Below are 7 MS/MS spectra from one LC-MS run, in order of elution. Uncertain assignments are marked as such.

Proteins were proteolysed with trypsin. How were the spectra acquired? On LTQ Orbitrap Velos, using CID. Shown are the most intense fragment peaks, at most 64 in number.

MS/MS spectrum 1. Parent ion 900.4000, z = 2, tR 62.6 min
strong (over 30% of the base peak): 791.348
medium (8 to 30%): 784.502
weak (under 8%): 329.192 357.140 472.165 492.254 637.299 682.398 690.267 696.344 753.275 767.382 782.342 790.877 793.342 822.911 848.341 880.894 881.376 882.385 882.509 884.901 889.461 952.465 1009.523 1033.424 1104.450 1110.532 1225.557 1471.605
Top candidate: AFPGSN[Deamidated]DGTGGAAGFYGPR
ID confidence: likely, 80%
Not ruled out: none
Identified fragments:
329.192,y(3)
492.254,y(4)
696.344,y(6)
767.382,y(7)
952.465,y(10)
1110.532,y(12)
1225.557,y(13)
791.348,y(17)++
690.267,b(7)
848.341,b(9)
1033.424,b(12)
1104.450,b(13)
1471.605,b(16)
782.342,y(17)-H2O++
357.140,internal-PGSN[Deamidated]
472.165,internal-PGSN[Deamidated]D

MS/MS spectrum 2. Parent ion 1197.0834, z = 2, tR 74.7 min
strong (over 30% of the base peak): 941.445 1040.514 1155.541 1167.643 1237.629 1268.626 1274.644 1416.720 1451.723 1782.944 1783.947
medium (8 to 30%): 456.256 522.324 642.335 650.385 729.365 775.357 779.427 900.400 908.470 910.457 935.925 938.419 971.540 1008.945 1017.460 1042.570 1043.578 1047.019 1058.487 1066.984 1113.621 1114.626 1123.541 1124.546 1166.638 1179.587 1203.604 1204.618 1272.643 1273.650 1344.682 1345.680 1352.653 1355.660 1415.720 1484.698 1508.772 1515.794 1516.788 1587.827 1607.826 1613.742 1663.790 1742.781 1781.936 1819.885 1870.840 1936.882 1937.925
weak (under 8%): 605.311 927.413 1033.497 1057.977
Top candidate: RAVEWSPDVDISEEEGAYVIK picked at isotope +1
ID confidence: confident, 99%
Not ruled out: none
Identified fragments:
522.324,y(4)
650.385,y(6)
779.427,y(7)
908.470,y(8)
1124.546,y(10)
1237.629,y(11)
1352.653,y(12)
1451.723,y(13)
1663.790,y(15)
456.256,b(4)
642.335,b(5)
729.365,b(6)
941.445,b(8)
1040.514,b(9)
1155.541,b(10)
1268.626,b(11)
1355.660,b(12)
1484.698,b(13)
1613.742,b(14)
1742.781,b(15)
900.400,b(16)++
1870.840,b(17)
935.925,b(17)++
1017.460,b(18)++
1066.984,b(19)++
1123.541,b(20)++
927.413,b(17)-NH3++
1008.945,b(18)-NH3++
1057.977,b(19)-H2O++
1058.487,b(19)-H2O++ iso1

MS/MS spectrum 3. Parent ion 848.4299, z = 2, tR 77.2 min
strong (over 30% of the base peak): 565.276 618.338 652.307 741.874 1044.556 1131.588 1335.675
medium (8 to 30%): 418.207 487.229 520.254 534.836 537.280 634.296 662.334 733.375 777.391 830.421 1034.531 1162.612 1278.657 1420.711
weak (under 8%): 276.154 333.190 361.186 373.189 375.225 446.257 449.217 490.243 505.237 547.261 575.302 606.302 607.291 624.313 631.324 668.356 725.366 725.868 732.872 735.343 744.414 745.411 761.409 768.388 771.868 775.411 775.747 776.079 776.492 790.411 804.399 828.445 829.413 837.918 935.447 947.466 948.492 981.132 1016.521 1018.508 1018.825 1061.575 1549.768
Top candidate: AAAFGFSPVSVSEAVQ[Deamidated]K
ID confidence: confident, 99%
Not ruled out: none
Identified fragments:
276.154,y(2)
375.225,y(3)
446.257,y(4)
575.302,y(5)
662.334,y(6)
761.409,y(7)
1044.556,y(10)
1131.588,y(11)
1278.657,y(12)
1335.675,y(13)
741.874,y(14)++
777.391,y(15)++
361.186,b(4)
418.207,b(5)
565.276,b(6)
652.307,b(7)
935.447,b(10)
1034.531,b(11)
1420.711,b(15)
1549.768,b(16)
631.324,y(12)-NH3++
732.872,y(14)-H2O++
733.375,y(14)-NH3++
768.388,y(15)-H2O++
804.399,y(16)-NH3++
547.261,b(6)-H2O
634.296,b(7)-H2O
830.421,b(9)-H2O
1016.521,b(11)-H2O
333.190,a(4)
537.280,a(6)
624.313,a(7)

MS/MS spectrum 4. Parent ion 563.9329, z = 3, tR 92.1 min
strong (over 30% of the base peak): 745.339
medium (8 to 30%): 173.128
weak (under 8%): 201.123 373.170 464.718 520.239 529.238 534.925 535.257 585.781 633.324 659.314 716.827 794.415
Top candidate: SLGDFIQ[Deamidated]GVAHMEER
ID confidence: probable, 90%
Not ruled out: none
Identified fragments:
464.718,y(8)++
529.238,y(9)++
585.781,y(10)++
659.314,y(11)++
716.827,y(12)++
745.339,y(13)++
534.925,y(14)+++
201.123,b(2)
373.170,b(4)
520.239,b(5)
633.324,b(6)
173.128,a(2)
535.257,y(14)+++ iso1

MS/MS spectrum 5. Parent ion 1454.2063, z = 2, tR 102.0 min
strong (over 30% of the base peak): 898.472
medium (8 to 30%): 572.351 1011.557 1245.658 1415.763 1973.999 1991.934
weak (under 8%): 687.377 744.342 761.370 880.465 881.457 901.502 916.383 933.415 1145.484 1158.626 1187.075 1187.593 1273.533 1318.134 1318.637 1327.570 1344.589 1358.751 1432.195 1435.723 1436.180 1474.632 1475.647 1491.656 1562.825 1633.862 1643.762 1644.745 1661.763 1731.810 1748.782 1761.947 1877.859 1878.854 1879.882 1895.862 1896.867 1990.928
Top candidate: TAVMMNLGDPDQAFGLSFIPNDGVGLAR picked at isotope +1
ID confidence: confident, 99%
Not ruled out: none
Identified fragments:
572.351,y(6)
687.377,y(7)
898.472,y(9)
1011.557,y(10)
1158.626,y(11)
1245.658,y(12)
1358.751,y(13)
1415.763,y(14)
1562.825,y(15)
1633.862,y(16)
881.457,y(17)++
1973.999,y(19)
1318.134,y(25)++
761.370,b(7)
933.415,b(9)
1145.484,b(11)
1344.589,b(13)
1491.656,b(14)
1661.763,b(16)
1748.782,b(17)
1895.862,b(18)
880.465,y(9)-H2O
744.342,b(7)-NH3
916.383,b(9)-NH3
1327.570,b(13)-NH3
1474.632,b(14)-NH3
1643.762,b(16)-H2O
1644.745,b(16)-NH3
1877.859,b(18)-H2O
1878.854,b(18)-NH3
1990.928,b(19)-H2O
1991.934,b(19)-NH3
1318.637,y(25)++ iso1
1475.647,b(14)-NH3 iso1
1896.867,b(18) iso1

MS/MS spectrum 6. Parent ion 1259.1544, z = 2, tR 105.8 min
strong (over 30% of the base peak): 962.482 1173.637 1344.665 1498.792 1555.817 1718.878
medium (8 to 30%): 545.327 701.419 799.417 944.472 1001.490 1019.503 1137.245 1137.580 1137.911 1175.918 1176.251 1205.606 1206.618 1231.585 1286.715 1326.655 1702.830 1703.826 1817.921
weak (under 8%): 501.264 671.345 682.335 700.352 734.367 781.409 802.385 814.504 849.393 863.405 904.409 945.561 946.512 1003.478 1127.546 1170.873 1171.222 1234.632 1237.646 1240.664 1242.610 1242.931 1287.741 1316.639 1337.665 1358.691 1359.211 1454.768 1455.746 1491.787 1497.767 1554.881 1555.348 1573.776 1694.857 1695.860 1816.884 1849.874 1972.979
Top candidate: VGILDSDVYGPN[Deamidated]IPMMLGVSTLPK
ID confidence: probable, 90%
Not ruled out: none
Identified fragments:
545.327,y(5)
701.419,y(7)
814.504,y(8)
1173.637,y(11)
1286.715,y(12)
1498.792,y(14)
1555.817,y(15)
1718.878,y(16)
700.352,b(7)
799.417,b(8)
962.482,b(9)
1019.503,b(10)
1231.585,b(12)
1344.665,b(13)
1703.826,b(16)
1816.884,b(17)
1972.979,b(19)
682.335,b(7)-H2O
781.409,b(8)-H2O
944.472,b(9)-H2O
1001.490,b(10)-H2O
1326.655,b(13)-H2O

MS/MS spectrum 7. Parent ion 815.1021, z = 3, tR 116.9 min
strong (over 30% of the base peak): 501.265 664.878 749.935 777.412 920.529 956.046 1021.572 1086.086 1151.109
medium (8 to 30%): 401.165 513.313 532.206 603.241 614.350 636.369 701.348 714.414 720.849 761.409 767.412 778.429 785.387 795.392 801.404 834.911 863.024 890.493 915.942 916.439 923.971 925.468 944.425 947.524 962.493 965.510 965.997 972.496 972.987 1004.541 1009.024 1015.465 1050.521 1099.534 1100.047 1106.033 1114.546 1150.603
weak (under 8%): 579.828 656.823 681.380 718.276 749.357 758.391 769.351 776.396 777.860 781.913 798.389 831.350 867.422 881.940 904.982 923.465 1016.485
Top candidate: AAEEMADLLAVGLGLVAEKGLSER picked at isotope +1
ID confidence: confident, 99%
Not ruled out: none
Identified fragments:
579.828,y(11)++
636.369,y(12)++
664.878,y(13)++
714.414,y(14)++
749.935,y(15)++
863.024,y(17)++
920.529,y(18)++
956.046,y(19)++
1021.572,y(20)++
1086.086,y(21)++
1150.603,y(22)++
767.412,y(22)+++
401.165,b(4)
532.206,b(5)
603.241,b(6)
718.276,b(7)
831.350,b(8)
944.425,b(9)
1015.465,b(10)
1114.546,b(11)
801.404,y(7)-NH3
947.524,y(19)-NH3++
916.439,a(9)
1151.109,y(22)++ iso1